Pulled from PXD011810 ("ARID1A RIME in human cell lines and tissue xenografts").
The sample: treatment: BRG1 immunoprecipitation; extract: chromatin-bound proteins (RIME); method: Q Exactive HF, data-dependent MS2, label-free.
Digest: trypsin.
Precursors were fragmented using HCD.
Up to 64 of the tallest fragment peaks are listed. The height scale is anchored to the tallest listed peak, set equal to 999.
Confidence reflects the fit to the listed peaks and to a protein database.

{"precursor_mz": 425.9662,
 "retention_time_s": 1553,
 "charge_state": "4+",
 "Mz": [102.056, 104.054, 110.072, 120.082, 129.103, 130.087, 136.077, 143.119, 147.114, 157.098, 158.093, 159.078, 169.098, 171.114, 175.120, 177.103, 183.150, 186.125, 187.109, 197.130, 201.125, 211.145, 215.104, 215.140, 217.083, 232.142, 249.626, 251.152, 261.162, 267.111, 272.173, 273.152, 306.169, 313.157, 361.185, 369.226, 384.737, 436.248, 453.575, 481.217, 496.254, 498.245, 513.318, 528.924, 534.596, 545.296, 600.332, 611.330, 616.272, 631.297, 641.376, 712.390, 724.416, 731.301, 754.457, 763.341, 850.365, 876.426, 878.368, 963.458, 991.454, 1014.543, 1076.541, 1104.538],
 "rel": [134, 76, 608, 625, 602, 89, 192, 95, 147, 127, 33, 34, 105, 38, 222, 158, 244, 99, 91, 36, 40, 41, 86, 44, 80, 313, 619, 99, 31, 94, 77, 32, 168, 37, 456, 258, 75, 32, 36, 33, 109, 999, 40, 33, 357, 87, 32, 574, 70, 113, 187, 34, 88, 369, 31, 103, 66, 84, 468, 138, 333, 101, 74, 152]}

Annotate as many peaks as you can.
{"y1+ +R": 175.120, "y2+ +G": 232.142, "y3+ +E": 361.185, "y4+ +H": 498.245, "y4++": 249.626, "y5+ +L": 611.330, "y5++": 306.169, "y6+ +L": 724.416, "y7++ +F": 436.248, "y12+++": 496.254, "y13+++ +D": 534.596, "b2+ +VD": 215.104, "y1-NH3+": 158.093, "y4-NH3+": 481.217, "a2+": 187.109, "internal-SE": 217.083, "internal-LH": 251.152, "internal-FL": 261.162, "internal-HE": 267.111, "immonium E": 102.056, "immonium H": 110.072, "immonium F": 120.082}

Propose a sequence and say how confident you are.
{"VDENRSEFLLHEGR": "99%"}

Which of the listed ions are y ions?
y1, y2, y3, y4, y5, y6, y7, y12 and y13.

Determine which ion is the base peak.
The ion y4+ accounts for m/z 498.245: the last 4 residues (HEGR), charge 1+.

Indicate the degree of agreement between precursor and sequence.
From the calculated m/z, 425.9642, an error of +4.6 ppm follows.